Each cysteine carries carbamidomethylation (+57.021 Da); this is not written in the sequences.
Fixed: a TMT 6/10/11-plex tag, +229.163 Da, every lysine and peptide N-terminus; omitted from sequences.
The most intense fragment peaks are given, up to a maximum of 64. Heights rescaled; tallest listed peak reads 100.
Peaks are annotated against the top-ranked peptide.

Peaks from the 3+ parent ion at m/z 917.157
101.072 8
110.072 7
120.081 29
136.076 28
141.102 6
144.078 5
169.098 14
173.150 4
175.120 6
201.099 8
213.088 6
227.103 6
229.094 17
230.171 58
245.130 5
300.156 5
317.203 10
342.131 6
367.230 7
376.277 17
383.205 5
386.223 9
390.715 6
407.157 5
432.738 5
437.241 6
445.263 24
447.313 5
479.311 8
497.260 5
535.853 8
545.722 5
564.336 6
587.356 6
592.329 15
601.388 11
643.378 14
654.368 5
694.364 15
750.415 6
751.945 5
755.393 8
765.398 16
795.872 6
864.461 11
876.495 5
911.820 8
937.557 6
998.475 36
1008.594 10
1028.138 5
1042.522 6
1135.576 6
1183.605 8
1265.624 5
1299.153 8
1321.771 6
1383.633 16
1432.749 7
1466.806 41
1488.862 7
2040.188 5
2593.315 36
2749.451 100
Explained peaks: 2749.451 precursor | 230.171 whole tag | 1466.806 y11 | 998.475 b6 | 120.081 imm. F | 136.076 imm. Y | 445.263 b2 | 376.277 y1 | 592.329 b3 | 601.388 y4 | 317.203 b1 | 101.072 imm. Q | 755.393 b4 | 564.336 a3 | 407.157 int. YQD | 876.495 y14++ | 447.313 y2 | 1265.624 b9-H2O | 300.156 int. DLA
Potential peptides:
1) SQFYQDLATPFFGFNRPGAK [highly likely, 90%]
PTMs: only the fixed ones
Formula: C124[13C]8H191N29[15N]2O33
Monoisotopic mass: 2748.4430 Da
Share of listed intensity explained: 53%
Backbone bonds with an ion: 9 of 19
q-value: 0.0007
Protein match: Alpha/beta hydrolase (H16_B1943, Q0JZU9)

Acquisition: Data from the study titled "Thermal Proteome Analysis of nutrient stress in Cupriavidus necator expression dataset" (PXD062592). The sample originates from Cupriavidus necator H16. Sample details: strain: H16; material: cells. Enzyme: trypsin. Acquisition instrument: Q Exactive. Peaks come from MaxQuant's processed lists, in which most multiply charged fragments are given as 1+.